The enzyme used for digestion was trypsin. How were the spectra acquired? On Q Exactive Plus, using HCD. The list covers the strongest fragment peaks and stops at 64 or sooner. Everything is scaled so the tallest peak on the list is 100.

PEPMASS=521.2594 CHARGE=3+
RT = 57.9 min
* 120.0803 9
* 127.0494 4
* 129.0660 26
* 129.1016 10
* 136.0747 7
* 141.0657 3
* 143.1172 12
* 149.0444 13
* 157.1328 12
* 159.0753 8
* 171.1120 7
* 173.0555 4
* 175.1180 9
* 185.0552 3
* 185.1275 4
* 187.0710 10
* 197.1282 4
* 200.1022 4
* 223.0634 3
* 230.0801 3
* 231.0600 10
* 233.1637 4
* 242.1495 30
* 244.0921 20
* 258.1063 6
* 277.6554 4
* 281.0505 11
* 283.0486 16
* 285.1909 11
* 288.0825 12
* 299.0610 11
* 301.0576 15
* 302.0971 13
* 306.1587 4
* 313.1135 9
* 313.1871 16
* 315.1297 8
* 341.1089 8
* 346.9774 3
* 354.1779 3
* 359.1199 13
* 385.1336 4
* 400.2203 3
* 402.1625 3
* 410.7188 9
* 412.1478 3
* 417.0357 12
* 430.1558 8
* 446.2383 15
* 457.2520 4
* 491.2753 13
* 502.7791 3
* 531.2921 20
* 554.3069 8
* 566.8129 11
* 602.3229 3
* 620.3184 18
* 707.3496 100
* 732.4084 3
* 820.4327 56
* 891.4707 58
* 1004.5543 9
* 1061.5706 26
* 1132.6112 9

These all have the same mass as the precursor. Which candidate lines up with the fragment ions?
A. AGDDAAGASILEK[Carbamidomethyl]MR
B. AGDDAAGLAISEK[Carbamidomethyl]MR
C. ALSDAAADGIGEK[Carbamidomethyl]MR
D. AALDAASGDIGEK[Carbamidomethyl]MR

B (AGDDAAGLAISEK[Carbamidomethyl]MR). Matched b and y fragment ions: 15 for A, 21 for B, 5 for C and 4 for D.

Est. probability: 0.90
Explained peaks: 129.0660 b2+; 143.1172 int. GL-CO; 157.1328 int. LA-CO; 159.0753 int. DA-CO; 171.1120 int. GL; 173.0555 int. GD; 175.1180 y1+; 185.1275 int. LA; 187.0710 int. DA; 200.1022 int. AAG; 231.0600 int. DD; 242.1495 int. AGL; 244.0921 b3+; 258.1063 int. DAA; 288.0825 int. GDD; 302.0971 int. DDA; 306.1587 y2+; 313.1871 int. AAGL; 315.1297 int. DAAG; 341.1089 b4-H2O+; 354.1779 y5++; 359.1199 b4+; 402.1625 a5+; 410.7188 y6++; 412.1478 b5-H2O+; 430.1558 b5+; 446.2383 y7++; 491.2753 y3+; 502.7791 y8++; 531.2921 y9++; 566.8129 y10++; 602.3229 y11++; 620.3184 y4+; 707.3496 y5+; 820.4327 y6+; 891.4707 y7+; 1004.5543 y8+; 1061.5706 y9+; 1132.6112 y10+